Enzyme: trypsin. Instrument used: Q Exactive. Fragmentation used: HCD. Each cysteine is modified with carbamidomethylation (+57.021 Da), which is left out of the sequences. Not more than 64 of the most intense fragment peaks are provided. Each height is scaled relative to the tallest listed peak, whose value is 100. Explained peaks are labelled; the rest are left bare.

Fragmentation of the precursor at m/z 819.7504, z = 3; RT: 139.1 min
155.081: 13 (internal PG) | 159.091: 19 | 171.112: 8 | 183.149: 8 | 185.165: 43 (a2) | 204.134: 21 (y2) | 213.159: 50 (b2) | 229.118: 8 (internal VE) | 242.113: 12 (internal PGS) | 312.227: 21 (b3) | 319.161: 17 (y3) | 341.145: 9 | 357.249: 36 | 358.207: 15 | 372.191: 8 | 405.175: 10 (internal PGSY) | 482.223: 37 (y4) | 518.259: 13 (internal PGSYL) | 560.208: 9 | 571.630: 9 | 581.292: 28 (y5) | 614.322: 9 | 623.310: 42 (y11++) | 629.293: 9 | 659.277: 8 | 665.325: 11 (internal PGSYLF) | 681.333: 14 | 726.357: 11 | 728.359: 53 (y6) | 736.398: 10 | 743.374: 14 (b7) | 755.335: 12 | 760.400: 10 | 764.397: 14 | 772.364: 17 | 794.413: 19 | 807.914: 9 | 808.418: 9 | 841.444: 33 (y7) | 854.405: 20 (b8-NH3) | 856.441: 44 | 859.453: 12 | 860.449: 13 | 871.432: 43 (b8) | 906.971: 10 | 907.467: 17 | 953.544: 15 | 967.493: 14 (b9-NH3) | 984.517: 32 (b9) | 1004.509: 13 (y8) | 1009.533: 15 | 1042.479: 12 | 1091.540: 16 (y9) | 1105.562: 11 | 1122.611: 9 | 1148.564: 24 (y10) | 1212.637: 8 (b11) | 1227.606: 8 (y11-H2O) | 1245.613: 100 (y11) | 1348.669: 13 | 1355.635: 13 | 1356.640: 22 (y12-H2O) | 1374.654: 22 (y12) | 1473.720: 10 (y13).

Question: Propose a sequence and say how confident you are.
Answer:
1. IVVMGNEQLVEPGSYLFVYDGK | almost certain

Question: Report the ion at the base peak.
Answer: m/z 1245.613 is y11: the last 11 residues (PGSYLFVYDGK), charge 1+.

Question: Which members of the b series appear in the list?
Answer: b2, b3, b7, b8, b9 and b11.

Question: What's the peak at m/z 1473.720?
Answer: m/z: 1473.720 | Ion: y13 | Description: the last 13 residues (VEPGSYLFVYDGK), charge 1+

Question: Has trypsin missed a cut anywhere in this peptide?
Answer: No site was missed.